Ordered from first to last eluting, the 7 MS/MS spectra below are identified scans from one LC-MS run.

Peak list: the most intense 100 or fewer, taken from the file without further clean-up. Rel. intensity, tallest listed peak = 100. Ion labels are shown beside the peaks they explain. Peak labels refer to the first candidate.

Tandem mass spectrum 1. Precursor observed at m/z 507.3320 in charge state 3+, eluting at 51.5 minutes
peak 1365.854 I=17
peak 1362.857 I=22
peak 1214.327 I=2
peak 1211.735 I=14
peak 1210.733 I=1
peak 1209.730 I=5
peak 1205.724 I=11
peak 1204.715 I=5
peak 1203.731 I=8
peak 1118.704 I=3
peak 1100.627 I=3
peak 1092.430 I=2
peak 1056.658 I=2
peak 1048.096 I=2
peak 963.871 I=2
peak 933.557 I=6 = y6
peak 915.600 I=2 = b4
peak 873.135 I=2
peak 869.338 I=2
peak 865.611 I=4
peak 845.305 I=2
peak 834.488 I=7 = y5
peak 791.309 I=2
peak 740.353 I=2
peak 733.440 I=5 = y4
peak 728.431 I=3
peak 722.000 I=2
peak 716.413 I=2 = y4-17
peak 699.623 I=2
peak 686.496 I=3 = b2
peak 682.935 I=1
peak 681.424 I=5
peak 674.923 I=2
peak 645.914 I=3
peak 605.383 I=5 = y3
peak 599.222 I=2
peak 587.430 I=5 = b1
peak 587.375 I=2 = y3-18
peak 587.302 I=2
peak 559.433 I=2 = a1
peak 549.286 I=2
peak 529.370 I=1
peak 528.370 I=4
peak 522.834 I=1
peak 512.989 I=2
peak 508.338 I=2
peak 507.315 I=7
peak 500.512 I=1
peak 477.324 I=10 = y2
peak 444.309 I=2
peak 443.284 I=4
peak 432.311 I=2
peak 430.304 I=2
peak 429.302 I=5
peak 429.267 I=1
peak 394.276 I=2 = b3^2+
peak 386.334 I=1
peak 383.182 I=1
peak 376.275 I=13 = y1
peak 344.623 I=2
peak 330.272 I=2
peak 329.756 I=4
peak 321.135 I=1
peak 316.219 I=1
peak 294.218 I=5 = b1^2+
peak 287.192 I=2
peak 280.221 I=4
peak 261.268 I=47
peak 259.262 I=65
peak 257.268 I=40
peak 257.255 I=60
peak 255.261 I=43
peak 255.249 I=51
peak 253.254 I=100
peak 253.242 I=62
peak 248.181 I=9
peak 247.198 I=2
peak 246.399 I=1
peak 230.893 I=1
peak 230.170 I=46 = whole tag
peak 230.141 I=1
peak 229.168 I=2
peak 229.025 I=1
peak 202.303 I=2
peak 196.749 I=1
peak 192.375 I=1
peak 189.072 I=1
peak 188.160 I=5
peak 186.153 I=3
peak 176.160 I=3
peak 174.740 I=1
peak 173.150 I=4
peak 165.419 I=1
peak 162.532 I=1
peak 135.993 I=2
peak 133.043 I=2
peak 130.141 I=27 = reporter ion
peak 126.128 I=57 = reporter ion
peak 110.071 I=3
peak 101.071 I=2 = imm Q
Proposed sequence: [TMT6plex]-K[TMT6plex]VTQQTK[TMT6plex]
Conf.: highly likely, 90%
Also possible: none
Molecular formula: C59[13C]12H125N14[15N]3O18 | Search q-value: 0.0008 | Protein: DnaJ homolog subfamily A member 2 (MGAL_10B049415, A0A8B6CJG7) | Order not shown by the fragments: none

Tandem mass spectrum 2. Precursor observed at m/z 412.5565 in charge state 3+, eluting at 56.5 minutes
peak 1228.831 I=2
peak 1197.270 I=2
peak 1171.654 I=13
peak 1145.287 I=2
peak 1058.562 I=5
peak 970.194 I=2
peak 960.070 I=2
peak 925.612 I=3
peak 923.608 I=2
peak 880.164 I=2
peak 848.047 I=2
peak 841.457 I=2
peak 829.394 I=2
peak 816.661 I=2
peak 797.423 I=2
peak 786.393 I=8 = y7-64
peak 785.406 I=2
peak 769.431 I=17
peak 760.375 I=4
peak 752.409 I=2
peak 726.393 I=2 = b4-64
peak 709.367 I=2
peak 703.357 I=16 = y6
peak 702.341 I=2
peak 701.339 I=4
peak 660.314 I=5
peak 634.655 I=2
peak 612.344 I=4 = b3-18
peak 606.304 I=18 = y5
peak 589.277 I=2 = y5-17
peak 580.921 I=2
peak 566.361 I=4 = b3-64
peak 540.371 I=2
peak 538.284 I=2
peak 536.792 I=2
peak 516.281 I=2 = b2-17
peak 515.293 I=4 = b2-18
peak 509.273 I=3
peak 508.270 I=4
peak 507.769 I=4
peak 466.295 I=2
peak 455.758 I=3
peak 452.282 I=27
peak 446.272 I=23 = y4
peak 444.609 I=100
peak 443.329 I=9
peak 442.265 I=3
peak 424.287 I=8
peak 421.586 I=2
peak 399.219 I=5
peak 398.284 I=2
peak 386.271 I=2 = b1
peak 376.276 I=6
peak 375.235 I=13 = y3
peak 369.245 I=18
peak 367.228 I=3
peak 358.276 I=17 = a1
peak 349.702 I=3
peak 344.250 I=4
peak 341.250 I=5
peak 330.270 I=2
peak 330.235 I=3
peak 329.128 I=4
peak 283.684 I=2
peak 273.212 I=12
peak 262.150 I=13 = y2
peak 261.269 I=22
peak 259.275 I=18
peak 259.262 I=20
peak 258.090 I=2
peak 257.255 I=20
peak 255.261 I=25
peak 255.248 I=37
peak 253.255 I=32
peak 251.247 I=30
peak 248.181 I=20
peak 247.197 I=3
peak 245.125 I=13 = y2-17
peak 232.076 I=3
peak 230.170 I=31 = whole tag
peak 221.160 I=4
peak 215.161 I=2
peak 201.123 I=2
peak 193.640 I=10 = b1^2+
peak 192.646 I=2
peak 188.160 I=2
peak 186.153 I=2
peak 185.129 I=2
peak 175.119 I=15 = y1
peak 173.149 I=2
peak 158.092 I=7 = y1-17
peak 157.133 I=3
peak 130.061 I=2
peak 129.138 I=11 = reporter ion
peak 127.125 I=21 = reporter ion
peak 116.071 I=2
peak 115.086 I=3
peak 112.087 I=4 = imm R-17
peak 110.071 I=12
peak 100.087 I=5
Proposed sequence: [TMT6plex]-RM[Oxidation]PC[Carbamidomethyl]AISR
Conf.: almost certain, 99%
Also possible: none
Molecular formula: C47[13C]4H91N16[15N]O14S2 | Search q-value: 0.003 | Protein: Vitellogenin domain-containing protein (MGAL_10B076141, A0A8B6HLJ4) | Order not shown by the fragments: none

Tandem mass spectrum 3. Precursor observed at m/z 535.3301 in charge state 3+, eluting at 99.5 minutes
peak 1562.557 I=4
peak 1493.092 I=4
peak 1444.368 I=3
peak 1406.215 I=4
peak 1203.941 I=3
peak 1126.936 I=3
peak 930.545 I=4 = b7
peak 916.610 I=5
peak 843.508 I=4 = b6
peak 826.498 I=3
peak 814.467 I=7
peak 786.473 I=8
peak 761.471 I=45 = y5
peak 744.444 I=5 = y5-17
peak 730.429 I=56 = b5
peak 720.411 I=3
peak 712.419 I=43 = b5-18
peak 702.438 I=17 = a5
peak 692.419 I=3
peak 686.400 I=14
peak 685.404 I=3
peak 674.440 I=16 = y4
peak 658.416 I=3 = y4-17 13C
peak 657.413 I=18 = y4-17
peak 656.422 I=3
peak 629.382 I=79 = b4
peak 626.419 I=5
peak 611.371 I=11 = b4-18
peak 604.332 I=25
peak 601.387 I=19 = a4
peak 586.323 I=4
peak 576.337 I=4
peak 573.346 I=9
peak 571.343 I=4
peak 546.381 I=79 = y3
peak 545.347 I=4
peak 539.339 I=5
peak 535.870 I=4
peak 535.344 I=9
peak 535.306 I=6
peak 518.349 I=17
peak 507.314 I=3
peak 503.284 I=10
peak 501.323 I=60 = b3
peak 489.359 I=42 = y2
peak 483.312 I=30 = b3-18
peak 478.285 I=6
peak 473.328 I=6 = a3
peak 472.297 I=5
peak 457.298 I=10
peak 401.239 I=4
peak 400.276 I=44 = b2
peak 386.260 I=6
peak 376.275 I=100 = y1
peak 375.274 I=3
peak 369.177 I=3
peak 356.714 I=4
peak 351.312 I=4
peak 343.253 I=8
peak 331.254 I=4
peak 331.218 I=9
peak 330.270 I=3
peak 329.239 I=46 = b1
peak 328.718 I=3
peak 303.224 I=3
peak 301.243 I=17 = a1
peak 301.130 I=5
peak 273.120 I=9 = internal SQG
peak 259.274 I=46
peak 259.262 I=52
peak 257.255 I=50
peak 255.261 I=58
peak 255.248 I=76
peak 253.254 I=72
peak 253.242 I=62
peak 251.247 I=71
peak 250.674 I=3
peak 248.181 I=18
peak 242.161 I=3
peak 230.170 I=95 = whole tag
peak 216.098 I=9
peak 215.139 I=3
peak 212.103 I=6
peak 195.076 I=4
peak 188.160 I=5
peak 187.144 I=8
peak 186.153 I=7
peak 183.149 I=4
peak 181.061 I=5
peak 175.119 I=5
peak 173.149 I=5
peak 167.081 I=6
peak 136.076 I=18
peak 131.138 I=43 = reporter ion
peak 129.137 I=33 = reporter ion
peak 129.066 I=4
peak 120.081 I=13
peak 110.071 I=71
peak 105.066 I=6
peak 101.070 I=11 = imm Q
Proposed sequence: [TMT6plex]-VATQTISQGLK[TMT6plex]
Conf.: almost certain, 99%
Also possible: none
Molecular formula: C65[13C]8H128N16[15N]2O21 | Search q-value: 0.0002 | Protein: NADH dehydrogenase [ubiquinone] 1 alpha subcomplex subunit 6 (MGAL_10B086371, A0A8B6HE36) | Order not shown by the fragments: none

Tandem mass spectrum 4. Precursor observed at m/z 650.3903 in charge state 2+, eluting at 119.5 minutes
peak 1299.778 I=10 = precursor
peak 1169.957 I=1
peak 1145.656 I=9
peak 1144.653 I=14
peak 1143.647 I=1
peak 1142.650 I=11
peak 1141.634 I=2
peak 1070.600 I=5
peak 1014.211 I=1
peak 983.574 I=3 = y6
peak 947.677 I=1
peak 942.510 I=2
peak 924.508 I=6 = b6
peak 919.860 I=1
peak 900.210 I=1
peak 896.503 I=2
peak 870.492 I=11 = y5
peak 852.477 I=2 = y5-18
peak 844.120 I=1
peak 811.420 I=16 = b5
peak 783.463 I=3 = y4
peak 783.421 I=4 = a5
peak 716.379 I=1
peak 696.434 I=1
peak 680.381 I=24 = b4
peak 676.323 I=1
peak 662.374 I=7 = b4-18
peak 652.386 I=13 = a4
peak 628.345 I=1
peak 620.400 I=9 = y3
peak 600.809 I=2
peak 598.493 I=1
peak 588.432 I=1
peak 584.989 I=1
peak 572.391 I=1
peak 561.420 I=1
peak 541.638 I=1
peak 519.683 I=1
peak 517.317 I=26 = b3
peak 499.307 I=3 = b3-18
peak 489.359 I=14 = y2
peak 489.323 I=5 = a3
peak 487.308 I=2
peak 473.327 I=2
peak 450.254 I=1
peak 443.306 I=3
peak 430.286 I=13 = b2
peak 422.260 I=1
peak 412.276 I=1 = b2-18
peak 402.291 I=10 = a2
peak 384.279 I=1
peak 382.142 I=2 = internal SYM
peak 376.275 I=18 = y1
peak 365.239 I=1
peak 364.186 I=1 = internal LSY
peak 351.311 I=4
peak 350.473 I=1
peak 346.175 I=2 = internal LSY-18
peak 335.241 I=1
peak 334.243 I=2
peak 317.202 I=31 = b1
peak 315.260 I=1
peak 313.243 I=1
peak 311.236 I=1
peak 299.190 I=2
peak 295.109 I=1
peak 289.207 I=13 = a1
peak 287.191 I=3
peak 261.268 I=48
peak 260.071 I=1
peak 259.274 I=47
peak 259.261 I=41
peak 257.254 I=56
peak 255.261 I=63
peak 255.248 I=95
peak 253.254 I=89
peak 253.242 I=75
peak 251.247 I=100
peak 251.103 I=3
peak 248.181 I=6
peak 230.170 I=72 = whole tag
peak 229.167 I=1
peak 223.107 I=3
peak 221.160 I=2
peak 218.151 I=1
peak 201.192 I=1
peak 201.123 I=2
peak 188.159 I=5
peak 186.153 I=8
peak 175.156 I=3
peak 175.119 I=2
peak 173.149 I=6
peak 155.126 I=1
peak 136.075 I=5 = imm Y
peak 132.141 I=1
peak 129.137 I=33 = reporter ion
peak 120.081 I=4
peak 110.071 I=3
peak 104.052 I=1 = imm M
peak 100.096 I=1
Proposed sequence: [TMT6plex]-SLSYMLK[TMT6plex]
Conf.: almost certain, 99%
Also possible: none
Molecular formula: C54[13C]8H104N10[15N]2O15S | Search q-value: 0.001 | Protein: Protocadherin Fat 4 (MGAL_10B040811, A0A8B6CNR6) | Order not shown by the fragments: none

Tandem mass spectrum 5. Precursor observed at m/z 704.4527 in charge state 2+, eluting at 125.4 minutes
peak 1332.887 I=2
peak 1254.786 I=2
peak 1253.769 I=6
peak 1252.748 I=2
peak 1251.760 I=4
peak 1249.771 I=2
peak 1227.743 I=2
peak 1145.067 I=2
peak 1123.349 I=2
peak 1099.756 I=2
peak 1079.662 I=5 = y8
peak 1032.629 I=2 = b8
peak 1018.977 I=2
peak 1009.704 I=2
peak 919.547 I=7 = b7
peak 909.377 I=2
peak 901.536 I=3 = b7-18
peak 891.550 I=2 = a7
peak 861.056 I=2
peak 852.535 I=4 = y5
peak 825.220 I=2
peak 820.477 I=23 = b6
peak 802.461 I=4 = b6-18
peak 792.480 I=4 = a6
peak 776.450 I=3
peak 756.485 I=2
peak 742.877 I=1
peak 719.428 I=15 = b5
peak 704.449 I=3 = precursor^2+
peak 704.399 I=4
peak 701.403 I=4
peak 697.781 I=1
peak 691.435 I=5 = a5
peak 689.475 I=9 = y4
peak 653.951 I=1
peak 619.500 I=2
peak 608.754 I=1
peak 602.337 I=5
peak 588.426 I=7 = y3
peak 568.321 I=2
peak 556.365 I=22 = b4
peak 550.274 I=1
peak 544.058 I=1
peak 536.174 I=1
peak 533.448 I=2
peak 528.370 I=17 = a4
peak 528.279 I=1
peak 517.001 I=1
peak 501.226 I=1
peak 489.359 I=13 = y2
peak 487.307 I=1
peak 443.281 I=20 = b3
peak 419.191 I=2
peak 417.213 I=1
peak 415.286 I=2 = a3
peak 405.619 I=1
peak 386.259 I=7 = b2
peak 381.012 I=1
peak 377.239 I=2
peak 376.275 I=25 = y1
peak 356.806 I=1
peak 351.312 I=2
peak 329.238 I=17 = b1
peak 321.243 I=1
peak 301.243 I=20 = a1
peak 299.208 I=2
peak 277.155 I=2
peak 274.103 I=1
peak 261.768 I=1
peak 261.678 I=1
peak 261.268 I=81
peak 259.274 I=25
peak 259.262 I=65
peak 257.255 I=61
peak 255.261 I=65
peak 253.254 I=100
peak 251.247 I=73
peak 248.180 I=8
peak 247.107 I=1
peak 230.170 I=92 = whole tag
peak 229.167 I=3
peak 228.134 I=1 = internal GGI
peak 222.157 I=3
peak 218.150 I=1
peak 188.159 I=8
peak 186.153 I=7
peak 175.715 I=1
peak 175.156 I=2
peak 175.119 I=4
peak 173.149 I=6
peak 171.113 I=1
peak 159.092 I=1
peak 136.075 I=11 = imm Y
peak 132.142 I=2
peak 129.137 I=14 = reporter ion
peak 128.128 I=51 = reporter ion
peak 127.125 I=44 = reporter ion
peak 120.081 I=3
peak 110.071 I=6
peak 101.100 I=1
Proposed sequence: [TMT6plex]-VGGIYTVIK[TMT6plex]
Conf.: almost certain, 99%
Also possible: none
Molecular formula: C61[13C]8H116N12[15N]2O16 | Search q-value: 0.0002 | Protein: Glycogen [starch] synthase (MGAL_10B011801, A0A8B6G054) | Order not shown by the fragments: none

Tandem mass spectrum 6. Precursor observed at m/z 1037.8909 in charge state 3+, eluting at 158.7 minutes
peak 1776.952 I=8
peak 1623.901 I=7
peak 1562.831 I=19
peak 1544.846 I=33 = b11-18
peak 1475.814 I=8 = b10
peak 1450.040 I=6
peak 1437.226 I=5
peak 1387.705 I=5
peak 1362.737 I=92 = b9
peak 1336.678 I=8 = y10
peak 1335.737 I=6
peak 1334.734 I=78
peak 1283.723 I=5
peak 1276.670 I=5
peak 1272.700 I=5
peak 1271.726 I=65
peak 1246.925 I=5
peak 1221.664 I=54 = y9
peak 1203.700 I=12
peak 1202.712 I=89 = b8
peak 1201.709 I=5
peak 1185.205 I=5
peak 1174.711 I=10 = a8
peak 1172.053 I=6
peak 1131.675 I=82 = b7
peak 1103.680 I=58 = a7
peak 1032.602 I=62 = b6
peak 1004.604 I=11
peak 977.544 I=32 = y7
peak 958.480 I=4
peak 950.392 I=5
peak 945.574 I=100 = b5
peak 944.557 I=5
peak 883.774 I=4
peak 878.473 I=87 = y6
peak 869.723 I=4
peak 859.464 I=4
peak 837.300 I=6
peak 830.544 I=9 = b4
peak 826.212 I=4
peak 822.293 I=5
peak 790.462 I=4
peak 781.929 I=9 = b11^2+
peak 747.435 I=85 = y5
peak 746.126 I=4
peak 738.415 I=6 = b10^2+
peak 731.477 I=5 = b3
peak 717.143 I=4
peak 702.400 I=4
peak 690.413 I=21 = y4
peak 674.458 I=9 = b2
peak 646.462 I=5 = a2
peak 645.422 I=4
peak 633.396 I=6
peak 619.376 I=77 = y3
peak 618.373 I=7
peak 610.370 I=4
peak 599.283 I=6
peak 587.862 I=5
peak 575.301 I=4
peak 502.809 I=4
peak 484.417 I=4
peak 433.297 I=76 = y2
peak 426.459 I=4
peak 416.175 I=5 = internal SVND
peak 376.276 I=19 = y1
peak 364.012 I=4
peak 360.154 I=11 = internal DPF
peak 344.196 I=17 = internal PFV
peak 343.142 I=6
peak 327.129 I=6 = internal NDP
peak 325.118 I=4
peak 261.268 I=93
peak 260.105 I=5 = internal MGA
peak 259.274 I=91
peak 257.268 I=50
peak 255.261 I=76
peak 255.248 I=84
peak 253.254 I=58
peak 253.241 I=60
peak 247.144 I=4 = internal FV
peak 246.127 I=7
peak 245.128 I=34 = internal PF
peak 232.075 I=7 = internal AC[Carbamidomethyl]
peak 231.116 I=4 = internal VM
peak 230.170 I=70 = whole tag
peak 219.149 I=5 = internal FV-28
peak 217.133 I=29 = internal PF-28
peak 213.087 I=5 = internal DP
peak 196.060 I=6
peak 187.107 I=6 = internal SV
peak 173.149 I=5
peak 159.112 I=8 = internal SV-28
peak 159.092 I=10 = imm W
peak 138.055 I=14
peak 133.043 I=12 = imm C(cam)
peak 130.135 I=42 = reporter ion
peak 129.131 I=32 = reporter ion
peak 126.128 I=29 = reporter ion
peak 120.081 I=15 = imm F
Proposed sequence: [TMT6plex]-SK[TMT6plex]GVDSVAC[Carbamidomethyl]ISVNDPFVMGAWGK[TMT6plex]
Conf.: almost certain, 99%
Also possible: none
Molecular formula: C130[13C]12H226N31[15N]3O39S2 | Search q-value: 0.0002 | Protein: Peroxiredoxin-5 (MGAL_10B088510, A0A8B6GKK6) | Order not shown by the fragments: S1-K2, V12-N13, P15-F16

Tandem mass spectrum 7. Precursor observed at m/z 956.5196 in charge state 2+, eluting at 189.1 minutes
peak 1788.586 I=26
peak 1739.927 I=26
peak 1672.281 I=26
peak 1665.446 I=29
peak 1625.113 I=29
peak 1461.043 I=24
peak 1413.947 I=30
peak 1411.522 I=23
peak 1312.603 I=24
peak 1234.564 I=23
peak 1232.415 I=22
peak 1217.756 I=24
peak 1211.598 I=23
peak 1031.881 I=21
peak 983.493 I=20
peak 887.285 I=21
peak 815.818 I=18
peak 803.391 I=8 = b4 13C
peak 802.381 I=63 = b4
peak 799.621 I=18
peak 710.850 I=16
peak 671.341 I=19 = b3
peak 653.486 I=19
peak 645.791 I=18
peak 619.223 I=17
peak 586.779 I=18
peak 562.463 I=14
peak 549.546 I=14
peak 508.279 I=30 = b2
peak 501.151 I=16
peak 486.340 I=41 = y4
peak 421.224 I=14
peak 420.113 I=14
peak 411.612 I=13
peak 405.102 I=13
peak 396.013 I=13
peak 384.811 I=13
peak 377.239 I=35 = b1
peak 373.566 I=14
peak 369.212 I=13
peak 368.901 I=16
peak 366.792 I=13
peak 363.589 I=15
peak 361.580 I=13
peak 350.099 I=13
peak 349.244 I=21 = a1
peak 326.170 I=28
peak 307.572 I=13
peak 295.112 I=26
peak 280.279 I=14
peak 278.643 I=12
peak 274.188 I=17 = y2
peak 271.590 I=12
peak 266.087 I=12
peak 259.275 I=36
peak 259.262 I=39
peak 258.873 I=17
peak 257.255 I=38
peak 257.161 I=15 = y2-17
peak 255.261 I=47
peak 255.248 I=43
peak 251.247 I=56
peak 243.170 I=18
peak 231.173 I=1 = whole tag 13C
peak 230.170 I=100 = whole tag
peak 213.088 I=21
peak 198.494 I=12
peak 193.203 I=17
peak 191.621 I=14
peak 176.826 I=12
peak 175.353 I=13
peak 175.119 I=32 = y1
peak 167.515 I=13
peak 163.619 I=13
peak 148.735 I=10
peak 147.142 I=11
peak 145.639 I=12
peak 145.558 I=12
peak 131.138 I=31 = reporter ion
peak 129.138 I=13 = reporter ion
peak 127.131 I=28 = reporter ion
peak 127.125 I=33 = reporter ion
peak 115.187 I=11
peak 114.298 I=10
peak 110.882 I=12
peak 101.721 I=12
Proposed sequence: [TMT6plex]-FMYMIVEAPDIVVR
Conf.: almost certain, 99%
Also possible: none
Molecular formula: C86[13C]4H143N18[15N]O22S2 | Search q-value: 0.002 | Protein: CD109 antigen (MGAL_10B009140, A0A8B6GYA0) | Order not shown by the fragments: I5-D10, I11-V12

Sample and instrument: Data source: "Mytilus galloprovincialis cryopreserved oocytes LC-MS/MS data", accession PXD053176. Sample: Mytilus galloprovincialis. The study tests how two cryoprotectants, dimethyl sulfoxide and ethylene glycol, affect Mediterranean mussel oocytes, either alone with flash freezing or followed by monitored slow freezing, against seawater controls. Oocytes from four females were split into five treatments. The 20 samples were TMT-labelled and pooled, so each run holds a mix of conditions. enzyme=trypsin. For these measurements the instrument was LTQ Orbitrap Elite.